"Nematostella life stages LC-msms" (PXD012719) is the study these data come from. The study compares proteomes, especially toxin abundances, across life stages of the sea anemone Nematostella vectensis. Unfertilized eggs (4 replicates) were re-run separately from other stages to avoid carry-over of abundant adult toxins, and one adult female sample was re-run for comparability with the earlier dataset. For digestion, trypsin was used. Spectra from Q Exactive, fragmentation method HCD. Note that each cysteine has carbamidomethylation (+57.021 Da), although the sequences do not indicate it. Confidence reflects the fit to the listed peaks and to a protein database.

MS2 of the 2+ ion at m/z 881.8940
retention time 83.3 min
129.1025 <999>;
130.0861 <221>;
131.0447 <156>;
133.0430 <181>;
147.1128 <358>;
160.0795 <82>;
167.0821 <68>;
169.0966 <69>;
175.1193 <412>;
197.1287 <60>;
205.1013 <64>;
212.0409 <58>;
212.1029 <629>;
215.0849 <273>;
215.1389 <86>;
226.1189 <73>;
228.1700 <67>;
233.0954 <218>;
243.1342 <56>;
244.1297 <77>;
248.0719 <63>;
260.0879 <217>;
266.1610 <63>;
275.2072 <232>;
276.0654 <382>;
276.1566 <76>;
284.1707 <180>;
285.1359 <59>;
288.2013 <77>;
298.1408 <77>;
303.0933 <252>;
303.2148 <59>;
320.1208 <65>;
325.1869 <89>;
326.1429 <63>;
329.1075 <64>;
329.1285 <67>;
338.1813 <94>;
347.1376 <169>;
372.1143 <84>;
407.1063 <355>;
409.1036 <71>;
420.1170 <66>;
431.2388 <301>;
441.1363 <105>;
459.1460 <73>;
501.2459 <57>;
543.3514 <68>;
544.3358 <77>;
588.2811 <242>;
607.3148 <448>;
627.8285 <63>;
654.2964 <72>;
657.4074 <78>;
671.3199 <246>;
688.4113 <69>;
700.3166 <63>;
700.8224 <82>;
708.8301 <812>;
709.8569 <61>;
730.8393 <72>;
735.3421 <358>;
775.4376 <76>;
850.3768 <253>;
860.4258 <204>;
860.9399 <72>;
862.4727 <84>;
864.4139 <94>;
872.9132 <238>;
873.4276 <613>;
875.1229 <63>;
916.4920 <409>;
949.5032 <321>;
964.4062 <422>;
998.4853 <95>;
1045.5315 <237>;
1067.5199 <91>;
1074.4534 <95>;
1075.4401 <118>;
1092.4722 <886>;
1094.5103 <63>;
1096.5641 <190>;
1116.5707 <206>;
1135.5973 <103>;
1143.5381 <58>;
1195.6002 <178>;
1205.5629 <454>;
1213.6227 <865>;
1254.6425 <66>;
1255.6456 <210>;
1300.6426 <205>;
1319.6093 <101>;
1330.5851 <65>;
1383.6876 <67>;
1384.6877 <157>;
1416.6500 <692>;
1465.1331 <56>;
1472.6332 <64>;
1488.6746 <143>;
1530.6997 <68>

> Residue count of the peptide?
14 residues in total.

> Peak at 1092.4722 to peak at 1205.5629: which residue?
A gap of 113.0907 fits leucine or isoleucine (L/I), residue mass 113.0841.

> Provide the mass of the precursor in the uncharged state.
The value is 1761.773 Da, the product of (m/z − 1.00728) and 2.

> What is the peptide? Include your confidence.
MTNPNIQNDFSYYR - high

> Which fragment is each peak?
{"y1": 175.1193, "y2": 338.1813, "y3": 501.2459, "y4": 588.2811, "y5": 735.3421, "y6": 850.3768, "y7": 964.4062, "y8": 1092.4722, "y9": 1205.5629, "y10": 1319.6093, "y11": 1416.6500, "y11 2+": 708.8301, "y12": 1530.6997, "b2": 233.0954, "b3": 347.1376, "b6": 671.3199, "y8-H2O": 1074.4534, "y8-NH3": 1075.4401, "y11-NH3 2+": 700.3166, "b2-H2O": 215.0849, "b3-H2O": 329.1285, "b6-NH3": 654.2964, "a2": 205.1013, "internal PNI": 325.1869, "y11-NH3 2+ iso1": 700.8224}

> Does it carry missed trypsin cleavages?
Missed cleavages: none.